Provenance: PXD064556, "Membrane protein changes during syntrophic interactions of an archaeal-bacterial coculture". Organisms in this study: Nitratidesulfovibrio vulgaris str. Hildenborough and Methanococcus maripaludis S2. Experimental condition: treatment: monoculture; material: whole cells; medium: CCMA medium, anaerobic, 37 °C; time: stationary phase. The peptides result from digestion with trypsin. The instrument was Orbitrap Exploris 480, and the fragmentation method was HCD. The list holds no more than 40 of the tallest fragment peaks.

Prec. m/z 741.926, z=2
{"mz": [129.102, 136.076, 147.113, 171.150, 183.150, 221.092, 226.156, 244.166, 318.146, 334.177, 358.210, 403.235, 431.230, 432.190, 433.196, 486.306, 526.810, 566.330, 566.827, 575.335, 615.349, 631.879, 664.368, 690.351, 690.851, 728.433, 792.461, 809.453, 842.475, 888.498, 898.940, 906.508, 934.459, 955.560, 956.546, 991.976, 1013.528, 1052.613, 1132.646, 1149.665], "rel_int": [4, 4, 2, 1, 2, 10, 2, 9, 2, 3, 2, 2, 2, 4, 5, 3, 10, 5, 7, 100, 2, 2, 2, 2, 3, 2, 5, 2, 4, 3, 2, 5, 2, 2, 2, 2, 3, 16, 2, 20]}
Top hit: YGLPPLNLEKNPK (almost certain)
Modified residues: none
Molecular formula: C69H111N17O19
Monoisotopic mass: 1481.8242 Da
Intensity explained: 83%
Bonds covered: 11 of 12
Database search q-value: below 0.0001
From protein: Glutamyl-tRNA(Gln) amidotransferase subunit D (gatD, P61400)
Protein's organism: Methanococcus maripaludis
Measured neutral mass: 1481.837 Da
Order not fixed by the main ion series: Y1-G2
Ion assignments:
ion	m/z
y1-18	129.10
imm(Y)	136.08
y1	147.11
b2	221.09
y2-18	226.16
y2	244.17
b3	334.18
y3	358.21
a4	403.24
b4	431.23
y4	486.31
y9^2	526.81
y10-18^2	566.33
y10-17^2	566.83
y10^2	575.34
y5	615.35
y11^2	631.88
internal PPLNLE	664.37
y6	728.43
y7	842.48
y8	955.56
y9	1052.61
y10-17	1132.65
y10	1149.67